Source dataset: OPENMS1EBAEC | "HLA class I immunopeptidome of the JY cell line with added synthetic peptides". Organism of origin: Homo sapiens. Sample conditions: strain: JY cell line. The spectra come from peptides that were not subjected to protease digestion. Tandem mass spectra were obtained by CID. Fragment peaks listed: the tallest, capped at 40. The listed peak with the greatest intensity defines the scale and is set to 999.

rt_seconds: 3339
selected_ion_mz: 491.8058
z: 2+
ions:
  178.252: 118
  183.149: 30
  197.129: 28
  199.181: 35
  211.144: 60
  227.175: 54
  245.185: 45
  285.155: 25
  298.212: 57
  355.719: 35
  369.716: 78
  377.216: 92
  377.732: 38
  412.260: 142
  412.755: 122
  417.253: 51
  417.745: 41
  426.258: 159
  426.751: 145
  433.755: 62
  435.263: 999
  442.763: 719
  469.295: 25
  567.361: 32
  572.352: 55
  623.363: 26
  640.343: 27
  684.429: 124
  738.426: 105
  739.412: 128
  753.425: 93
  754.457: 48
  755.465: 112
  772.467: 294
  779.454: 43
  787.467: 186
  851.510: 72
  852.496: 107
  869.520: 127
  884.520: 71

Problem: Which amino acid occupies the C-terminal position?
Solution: Leucine or isoleucine [L/I].

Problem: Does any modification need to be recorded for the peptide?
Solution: None.

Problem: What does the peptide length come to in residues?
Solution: 9 amino acid residues.

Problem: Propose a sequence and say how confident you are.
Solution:
- IPSIRNGIL - 99%

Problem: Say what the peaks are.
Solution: {"435.263": "y8++", "772.467": "y7", "426.258": "b8++", "426.751": "y8-NH3++", "869.520": "y8", "852.496": "y8-NH3", "738.426": "b7", "369.716": "b7++", "851.510": "b8", "211.144": "b2", "572.352": "y5", "227.175": "y2-H2O", "417.253": "b8-H2O++", "754.457": "y7-H2O", "245.185": "y2", "417.745": "b8-NH3++", "377.732": "y7-H2O++", "567.361": "b5", "183.149": "a2", "285.155": "int(NGI)"}

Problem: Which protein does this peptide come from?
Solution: Ubiquitin carboxyl-terminal hydrolase 9X (USP9X, Q93008), residues 1578 to 1586.

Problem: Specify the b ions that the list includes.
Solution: b2, b5, b7 and b8.